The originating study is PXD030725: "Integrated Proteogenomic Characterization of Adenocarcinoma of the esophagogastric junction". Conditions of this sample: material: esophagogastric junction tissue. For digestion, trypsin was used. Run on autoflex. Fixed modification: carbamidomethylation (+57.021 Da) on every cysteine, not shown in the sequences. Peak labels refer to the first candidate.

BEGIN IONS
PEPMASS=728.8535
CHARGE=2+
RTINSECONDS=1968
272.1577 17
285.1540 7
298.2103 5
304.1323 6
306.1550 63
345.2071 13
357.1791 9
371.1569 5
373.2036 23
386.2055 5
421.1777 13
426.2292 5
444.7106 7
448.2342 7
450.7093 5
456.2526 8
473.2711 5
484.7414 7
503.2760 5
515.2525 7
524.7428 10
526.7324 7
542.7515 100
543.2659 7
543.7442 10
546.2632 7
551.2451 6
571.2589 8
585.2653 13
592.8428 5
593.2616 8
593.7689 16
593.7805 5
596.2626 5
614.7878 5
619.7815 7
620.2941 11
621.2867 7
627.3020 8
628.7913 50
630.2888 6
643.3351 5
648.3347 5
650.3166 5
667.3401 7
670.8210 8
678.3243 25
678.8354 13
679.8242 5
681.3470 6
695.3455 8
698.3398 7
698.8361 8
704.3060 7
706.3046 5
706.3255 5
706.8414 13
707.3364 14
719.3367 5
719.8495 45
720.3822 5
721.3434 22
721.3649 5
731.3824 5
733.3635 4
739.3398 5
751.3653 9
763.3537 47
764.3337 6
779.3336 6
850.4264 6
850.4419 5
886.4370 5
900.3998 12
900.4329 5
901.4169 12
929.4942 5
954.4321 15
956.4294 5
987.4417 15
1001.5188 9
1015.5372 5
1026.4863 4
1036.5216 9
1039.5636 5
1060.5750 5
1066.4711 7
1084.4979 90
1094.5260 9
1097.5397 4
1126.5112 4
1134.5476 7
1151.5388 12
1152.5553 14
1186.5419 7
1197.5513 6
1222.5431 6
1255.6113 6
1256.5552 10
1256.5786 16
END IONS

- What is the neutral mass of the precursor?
  1455.692 Da; that is (m/z − 1.00728) times 2.

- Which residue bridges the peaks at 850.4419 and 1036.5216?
  Gap: 186.0797 | Match: tryptophan (W) | Residue mass: 186.0793

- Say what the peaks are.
  306.1550 is y2+ +MR, 421.1777 is y3+ +D, 706.3255 is y5+ +VW, 763.3537 is y6+ +G, 900.3998 is y7+ +H, 450.7093 is y7++, 987.4417 is y8+ +S, 1084.4979 is y9+ +P, 542.7515 is y9++, 593.2616 is y10++ +T, 1256.5786 is y11+ +A, 628.7913 is y11++, 678.3243 is y12++ +V, 272.1577 is b3+ +TVA, 373.2036 is b4+ +T, 751.3653 is b8+, 850.4419 is b9+ +V, 1036.5216 is b10+ +W, 1151.5388 is b11+ +D, 1066.4711 is y9-H2O+, 619.7815 is y11-H2O++, 733.3635 is b8-H2O+, 719.8495 is precursor-H2O++

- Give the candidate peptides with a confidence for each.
  TVATPSHGVWDMR
Chance of being right: 99%
Could also be: none